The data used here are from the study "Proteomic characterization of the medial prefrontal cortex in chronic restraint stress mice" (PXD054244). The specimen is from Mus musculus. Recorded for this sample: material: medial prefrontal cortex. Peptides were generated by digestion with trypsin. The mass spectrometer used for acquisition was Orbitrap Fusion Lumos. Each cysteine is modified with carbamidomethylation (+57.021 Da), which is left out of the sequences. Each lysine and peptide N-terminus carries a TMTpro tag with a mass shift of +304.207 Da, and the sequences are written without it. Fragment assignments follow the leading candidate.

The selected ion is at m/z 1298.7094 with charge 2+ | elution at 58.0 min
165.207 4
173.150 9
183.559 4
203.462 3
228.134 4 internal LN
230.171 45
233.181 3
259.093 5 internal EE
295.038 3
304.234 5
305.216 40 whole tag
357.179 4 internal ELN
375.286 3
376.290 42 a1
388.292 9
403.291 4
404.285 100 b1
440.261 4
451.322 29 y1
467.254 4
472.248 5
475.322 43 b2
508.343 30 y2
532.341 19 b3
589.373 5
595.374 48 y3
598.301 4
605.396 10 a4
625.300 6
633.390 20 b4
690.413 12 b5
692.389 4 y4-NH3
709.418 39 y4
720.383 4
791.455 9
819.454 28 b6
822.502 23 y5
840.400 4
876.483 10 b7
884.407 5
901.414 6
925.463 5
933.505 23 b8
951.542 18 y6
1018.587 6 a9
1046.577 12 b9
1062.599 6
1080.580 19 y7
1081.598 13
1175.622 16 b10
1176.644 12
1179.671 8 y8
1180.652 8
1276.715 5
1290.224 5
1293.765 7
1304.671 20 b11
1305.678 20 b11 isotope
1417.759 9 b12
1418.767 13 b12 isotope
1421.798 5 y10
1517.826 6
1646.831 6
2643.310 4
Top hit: VAGTGEGGLEELVEELNSGK
Chance of being right: 0.99
Alternative assignments: nothing close
Modifications: only the fixed ones
Bonds covered: 19 of 19
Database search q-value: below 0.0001
Protein's organism: Mus musculus
Neutral mass: 2595.404 Da
Order taken from the database: none